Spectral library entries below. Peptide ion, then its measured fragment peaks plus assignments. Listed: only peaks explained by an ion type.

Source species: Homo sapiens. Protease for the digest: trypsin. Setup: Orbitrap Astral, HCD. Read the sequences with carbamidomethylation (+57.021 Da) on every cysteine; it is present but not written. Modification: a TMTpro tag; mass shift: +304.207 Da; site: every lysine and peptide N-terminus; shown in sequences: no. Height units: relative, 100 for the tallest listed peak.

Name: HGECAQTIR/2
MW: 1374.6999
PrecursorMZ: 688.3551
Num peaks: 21
110.0706 26 imm H
175.1185 64 y1
288.2015 26 y2
305.2160 58 cleaved tag
360.1317 18 internal CAQ
394.6843 29 b4^2
414.2752 21 a1
442.2770 36 b1
499.2954 24 b2
535.7582 16 b7-H2O^2
544.7547 16 b7^2
588.3416 18 y5
628.3342 46 b3
748.3788 41 y6
788.3709 25 b4
859.4119 27 b5
934.4438 100 y8
987.4586 42 b6
1071.4941 21 b7-NH3
1088.5187 16 b7
1184.5507 17 b8-NH3
Reliability: very high

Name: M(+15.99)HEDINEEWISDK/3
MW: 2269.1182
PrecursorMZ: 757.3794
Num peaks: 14
159.0905 40 imm W
295.1586 28 b2^2
408.1873 27 b4-H2O^2
417.1942 26 b4^2
451.3186 80 y1
473.7366 52 b5^2
521.7518 36 b6-H2O^2
566.3449 54 y2
586.7639 28 b7-NH3^2
595.2744 69 b7^2
653.3857 100 y3
654.3531 39 b3-CH4SO
659.8009 52 b8^2
766.4705 48 y4
Reliability: very high